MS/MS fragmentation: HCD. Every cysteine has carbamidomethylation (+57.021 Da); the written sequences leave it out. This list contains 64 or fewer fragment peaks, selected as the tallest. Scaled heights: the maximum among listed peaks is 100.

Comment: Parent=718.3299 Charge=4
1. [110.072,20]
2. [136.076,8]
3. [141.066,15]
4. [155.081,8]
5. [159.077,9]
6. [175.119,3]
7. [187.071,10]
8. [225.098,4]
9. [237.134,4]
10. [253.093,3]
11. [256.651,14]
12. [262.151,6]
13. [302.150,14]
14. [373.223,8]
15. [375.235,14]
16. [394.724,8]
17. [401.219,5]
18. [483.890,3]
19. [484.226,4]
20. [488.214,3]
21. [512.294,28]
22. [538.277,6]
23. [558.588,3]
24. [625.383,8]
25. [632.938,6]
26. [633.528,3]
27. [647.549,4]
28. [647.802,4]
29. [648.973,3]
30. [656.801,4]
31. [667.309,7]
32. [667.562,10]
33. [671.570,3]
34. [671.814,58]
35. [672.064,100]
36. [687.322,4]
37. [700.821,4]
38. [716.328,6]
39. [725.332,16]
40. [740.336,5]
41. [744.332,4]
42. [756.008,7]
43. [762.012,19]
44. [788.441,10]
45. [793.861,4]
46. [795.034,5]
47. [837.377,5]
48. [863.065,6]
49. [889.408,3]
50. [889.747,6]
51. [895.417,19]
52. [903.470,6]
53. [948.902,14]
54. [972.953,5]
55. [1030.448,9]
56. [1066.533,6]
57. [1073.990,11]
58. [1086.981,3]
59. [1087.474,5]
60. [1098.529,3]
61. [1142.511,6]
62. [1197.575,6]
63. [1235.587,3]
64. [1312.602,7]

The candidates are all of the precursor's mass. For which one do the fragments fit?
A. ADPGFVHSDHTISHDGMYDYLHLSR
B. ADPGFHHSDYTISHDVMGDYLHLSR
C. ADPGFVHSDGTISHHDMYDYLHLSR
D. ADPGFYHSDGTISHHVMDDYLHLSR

ADPGFVHSDGTISHHDMYDYLHLSR, listed as C. Match counts for b and y ions: 26 for A, 14 for B, 29 for C and 14 for D.

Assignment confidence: 99%
Ions assigned: 672.064 -> y23(4+) isotope; 671.814 -> y23(4+); 512.294 -> y4; 110.072 -> imm. H; 895.417 -> y23(3+); 762.012 -> y19(3+); 725.332 -> y11(2+); 302.150 -> PGF internal; 375.235 -> y3; 256.651 -> y4(2+); 1073.990 -> y18(2+); 187.071 -> b2; 788.441 -> y6; 159.077 -> a2; 136.076 -> imm. Y; 625.383 -> y5; 155.081 -> PG internal; 394.724 -> y6(2+); 1312.602 -> y10; 262.151 -> y2; 716.328 -> y18(3+); 863.065 -> y22(3+); 538.277 -> PGFVH internal; 903.470 -> y7; 1142.511 -> y19(2+); 1066.533 -> y8; 401.219 -> PGFV internal; 837.377 -> b16(2+); 972.953 -> y16(2+); 795.034 -> y20(3+); 647.802 -> y10-18(2+); 793.861 -> y12(2+); 647.549 -> y22(4+); 656.801 -> y10(2+); 237.134 -> VH internal; 687.322 -> y17(3+); 484.226 -> y11(3+) isotope; 225.098 -> HS internal; 648.973 -> y16(3+); 488.214 -> b5; 175.119 -> y1; 483.890 -> y11(3+); 558.588 -> b16(3+); 253.093 -> HD internal